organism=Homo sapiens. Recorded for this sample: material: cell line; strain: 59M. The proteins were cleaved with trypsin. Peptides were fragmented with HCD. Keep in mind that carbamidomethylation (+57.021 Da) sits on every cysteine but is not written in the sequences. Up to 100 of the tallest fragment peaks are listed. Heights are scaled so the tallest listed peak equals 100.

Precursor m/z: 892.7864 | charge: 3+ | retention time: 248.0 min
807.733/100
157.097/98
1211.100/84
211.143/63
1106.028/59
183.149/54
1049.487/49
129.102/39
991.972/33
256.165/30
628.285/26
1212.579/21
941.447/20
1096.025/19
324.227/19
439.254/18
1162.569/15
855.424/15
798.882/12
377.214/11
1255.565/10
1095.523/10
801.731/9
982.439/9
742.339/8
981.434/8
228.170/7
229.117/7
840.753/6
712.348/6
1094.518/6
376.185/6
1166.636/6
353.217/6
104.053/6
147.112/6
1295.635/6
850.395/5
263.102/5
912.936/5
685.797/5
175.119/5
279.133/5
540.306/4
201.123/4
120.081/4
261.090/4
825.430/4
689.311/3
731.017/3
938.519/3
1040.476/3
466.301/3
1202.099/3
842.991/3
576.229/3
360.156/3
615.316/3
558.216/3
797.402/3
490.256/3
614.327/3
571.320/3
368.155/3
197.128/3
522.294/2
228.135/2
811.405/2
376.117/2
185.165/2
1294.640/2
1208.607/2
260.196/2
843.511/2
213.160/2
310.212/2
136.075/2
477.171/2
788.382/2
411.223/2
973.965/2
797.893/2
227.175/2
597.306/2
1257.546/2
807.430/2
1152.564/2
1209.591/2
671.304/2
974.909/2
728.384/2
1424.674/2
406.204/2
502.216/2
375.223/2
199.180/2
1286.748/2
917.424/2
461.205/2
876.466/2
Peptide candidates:
1) [+43.0058]-LVPLLDTGDIIIDGGNSEYRDTTR [99%]
Precursor error: -1.1 ppm | Bonds covered: 16 of 23 | From protein: 6-phosphogluconate dehydrogenase, decarboxylating (PGD, P52209) | Order not fixed by the main ion series: G14-E18, Y19-D21
Fragment matches: 129.10 is a1, 136.08 is Imm-Y, 157.10 is b1, 175.12 is y1, 183.15 is internal-PL-CO, 197.13 is internal-VP, 199.18 is internal-LL-CO, 201.12 is internal-LD-CO, 211.14 is internal-PL, 227.18 is internal-LL, 228.17 is a2, 229.12 is internal-LD, 256.17 is b2, 310.21 is internal-VPL, 324.23 is internal-PLL, 353.22 is b3, 377.21 is y3, 406.20 is y6^2+, 439.25 is internal-PLLD, 466.30 is b4, 628.29 is y11^2+, 685.80 is y12^2+, 742.34 is y13^2+, 798.88 is y14^2+, 807.73 is y22^3+, 811.41 is y6, 840.75 is y23^3+, 855.42 is y15^2+, 912.94 is y16^2+, 941.45 is y17^2+, 991.97 is y18^2+, 1040.48 is y19-H2O^2+, 1049.49 is y19^2+, 1106.03 is y20^2+, 1162.57 is y21^2+, 1202.10 is y22-H2O^2+, 1211.10 is y22^2+, 1255.57 is y11